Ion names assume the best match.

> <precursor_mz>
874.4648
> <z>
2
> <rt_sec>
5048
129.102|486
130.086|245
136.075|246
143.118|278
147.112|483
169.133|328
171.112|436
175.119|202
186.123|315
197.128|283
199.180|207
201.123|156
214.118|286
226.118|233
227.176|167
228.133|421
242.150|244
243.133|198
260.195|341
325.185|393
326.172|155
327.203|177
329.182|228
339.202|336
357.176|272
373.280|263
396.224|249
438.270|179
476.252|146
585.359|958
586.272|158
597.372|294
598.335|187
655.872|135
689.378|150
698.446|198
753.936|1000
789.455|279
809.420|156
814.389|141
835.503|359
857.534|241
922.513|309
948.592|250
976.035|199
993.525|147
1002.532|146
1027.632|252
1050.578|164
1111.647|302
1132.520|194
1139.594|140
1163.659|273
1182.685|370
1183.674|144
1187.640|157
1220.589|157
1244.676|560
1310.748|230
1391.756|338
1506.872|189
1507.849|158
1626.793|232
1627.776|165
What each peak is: 129.10 (y1-H2O) | 130.09 (y1-NH3) | 147.11 (y1) | 228.13 (b3) | 260.20 (y2) | 329.18 (a4) | 357.18 (b4) | 373.28 (y3) | 597.37 (y5) | 857.53 (y7) | 1027.63 (y9) | 1187.64 (y10) | 1220.59 (b12-H2O) | 1244.68 (y11) | 1391.76 (y12)
Peptide call: GGLEFGC[+57.0215]GLFISHLIK
Est. probability: 0.99
Elemental formula: C81H126N20O21S; Bond coverage: 10 of 15; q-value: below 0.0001; Organism: Mus musculus; Precursor neutral mass: 1746.915 Da
Another precursor seems to contribute: GLAPVQAYLHIPDIIK/2 at m/z 874.51, with 171.11 (b2) | 242.15 (b3) | 339.20 (b4) | 438.27 (b5) | 585.36 (y5) | 698.45 (y6) | 835.50 (y7) | 948.59 (y8) | 1050.58 (b10) | 1111.65 (y9) | 1163.66 (b11) | 1182.69 (y10) | 1310.75 (y11) | 1506.87 (y13)

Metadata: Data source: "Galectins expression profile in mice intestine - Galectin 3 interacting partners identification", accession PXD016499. The biological source of the sample is Mus musculus. Recorded for this sample: strain: C57BL/6; material: jejunum enterocytes. Peptides were generated by digestion with trypsin. These are HCD spectra.